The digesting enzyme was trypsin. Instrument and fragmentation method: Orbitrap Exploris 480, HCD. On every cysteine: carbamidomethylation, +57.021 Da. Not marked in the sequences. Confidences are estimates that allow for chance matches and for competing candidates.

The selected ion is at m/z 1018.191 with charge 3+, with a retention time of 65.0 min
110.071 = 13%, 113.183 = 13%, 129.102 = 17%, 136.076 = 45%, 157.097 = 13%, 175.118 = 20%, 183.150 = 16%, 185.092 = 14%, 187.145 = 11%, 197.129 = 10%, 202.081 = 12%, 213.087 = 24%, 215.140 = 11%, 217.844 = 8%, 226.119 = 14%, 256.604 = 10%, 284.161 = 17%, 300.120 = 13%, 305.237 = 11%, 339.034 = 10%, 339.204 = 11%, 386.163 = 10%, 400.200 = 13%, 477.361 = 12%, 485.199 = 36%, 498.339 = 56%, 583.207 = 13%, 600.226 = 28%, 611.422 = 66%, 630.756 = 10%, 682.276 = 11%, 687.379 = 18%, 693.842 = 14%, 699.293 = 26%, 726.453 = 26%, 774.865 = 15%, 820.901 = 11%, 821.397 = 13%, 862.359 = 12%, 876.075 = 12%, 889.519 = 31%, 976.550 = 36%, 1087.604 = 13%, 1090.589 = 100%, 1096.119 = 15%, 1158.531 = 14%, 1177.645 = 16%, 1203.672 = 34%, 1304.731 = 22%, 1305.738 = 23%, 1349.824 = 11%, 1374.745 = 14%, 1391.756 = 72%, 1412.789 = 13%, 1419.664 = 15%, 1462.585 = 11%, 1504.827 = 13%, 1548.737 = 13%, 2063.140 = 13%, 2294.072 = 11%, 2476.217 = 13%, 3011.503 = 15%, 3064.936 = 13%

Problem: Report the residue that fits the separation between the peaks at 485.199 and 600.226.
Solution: The difference is 115.027, which corresponds to aspartate (D), residue mass 115.027.

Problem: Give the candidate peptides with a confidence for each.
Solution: DPSNADVYKPQLGYISTLNSYDLPILR - confident

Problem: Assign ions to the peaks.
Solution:
- 1090.589: y9
- 1391.756: y12
- 611.422: y5
- 498.339: y4
- 136.076: imm. Y
- 485.199: b5
- 976.550: y8
- 1203.672: y10
- 889.519: y7
- 600.226: b6
- 726.453: y6
- 699.293: b7
- 213.087: b2
- 1305.738: y11 isotope
- 1304.731: y11
- 175.118: y1
- 687.379: y12-H2O++
- 1177.645: y20++
- 1096.119: y19++
- 774.865: b14++
- 226.119: int. PQ
- 1374.745: y12-NH3
- 185.092: a2
- 1548.737: b14
- 300.120: b3
- 583.207: b6-NH3
- 1504.827: y13
- 2063.140: y18
- 1087.604: y19-NH3++
- 862.359: b8
- 202.081: int. SN
- 215.140: int. TL
- 339.204: int. PQL
- 682.276: b7-NH3
- 187.145: int. TL-CO
- 197.129: int. TL-H2O